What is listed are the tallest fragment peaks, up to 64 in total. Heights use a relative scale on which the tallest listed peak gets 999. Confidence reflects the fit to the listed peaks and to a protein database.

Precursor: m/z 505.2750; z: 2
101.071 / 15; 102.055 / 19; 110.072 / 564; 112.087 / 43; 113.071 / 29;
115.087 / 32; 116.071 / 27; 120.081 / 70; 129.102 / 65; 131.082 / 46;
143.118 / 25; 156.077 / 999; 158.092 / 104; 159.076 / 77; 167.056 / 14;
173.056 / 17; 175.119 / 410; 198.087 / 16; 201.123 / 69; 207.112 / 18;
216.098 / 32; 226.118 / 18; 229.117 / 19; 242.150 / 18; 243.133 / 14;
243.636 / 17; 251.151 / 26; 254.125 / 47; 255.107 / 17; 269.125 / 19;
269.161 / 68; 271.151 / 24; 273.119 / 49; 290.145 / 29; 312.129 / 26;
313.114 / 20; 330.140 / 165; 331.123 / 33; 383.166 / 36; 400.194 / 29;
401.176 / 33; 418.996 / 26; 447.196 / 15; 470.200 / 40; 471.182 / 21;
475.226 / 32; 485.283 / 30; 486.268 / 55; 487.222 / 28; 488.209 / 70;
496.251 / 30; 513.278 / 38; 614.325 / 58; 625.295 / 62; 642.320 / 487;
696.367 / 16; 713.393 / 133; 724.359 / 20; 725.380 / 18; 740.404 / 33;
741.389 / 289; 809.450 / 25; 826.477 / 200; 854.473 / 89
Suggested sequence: NRELEVIH (0.99)
Modifications: none; Chemical formula: C43H72N14O14; Precursor error: +0.2 ppm; Bonds covered: 6 of 7; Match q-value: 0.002; Precursor neutral mass: 1008.535 Da; Peptide ends: one end was not made by the enzyme
Peaks accounted for:
  156.08 y1
  269.16 y2
  271.15 b2
  400.19 b3
  513.28 b4
  642.32 b5
  741.39 b6
  854.47 b7
  251.15 y2-H2O
  254.13 b2-NH3
  383.17 b3-NH3
  496.25 b4-NH3
  625.30 b5-NH3
  724.36 b6-NH3
  485.28 a4
  614.33 a5
  713.39 a6
  826.48 a7
  201.12 int EV-CO
  229.12 int EV
  243.13 int EL
  102.06 E immonium
  110.07 H immonium
  112.09 R-NH3 immonium

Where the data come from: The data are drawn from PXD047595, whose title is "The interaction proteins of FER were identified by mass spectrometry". Species sampled: Arabidopsis thaliana. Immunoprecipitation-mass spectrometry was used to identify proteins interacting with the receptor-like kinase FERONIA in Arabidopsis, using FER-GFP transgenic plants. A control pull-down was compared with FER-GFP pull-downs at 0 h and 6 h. Sample conditions: genotype: FER-GFP transgenic; treatment: FER-GFP pull-down. Digest: trypsin. The fragmentation method was HCD, and the measurements were made on Q Exactive Plus.